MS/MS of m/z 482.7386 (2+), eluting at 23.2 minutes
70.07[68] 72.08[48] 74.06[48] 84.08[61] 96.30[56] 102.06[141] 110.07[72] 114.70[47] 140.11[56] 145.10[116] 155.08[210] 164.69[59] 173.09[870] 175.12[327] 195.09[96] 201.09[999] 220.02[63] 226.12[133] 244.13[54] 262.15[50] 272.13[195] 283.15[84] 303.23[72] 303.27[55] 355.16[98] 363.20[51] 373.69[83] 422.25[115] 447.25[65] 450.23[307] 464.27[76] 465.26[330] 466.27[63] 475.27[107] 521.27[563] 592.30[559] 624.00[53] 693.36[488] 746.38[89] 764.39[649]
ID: AEATAASTSR - 0.99
Chemical formula: C37H65N13O17 | Calculated mass: 963.4621 Da | Mass error: +0.5 ppm | Cleavages seen: 8 of 9 | Protein's organism: Homo sapiens | Order taken from the database: A1-E2
Peak labels: imm T = 74.06; imm E = 102.06; a2 = 173.09; y1 = 175.12; b2 = 201.09; a3 = 244.13; y2 = 262.15; b3 = 272.13; b4-H2O = 355.16; y3 = 363.20; y8-H2O^2 = 373.69; y4 = 450.23; y5 = 521.27; y6 = 592.30; y7 = 693.36; y8-H2O = 746.38; y8 = 764.39

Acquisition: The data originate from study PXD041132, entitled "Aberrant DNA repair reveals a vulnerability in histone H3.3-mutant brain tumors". The material is from Homo sapiens. The proteins underwent trypsin digestion. Peptides were fragmented with HCD and the spectra were recorded on Q Exactive HF.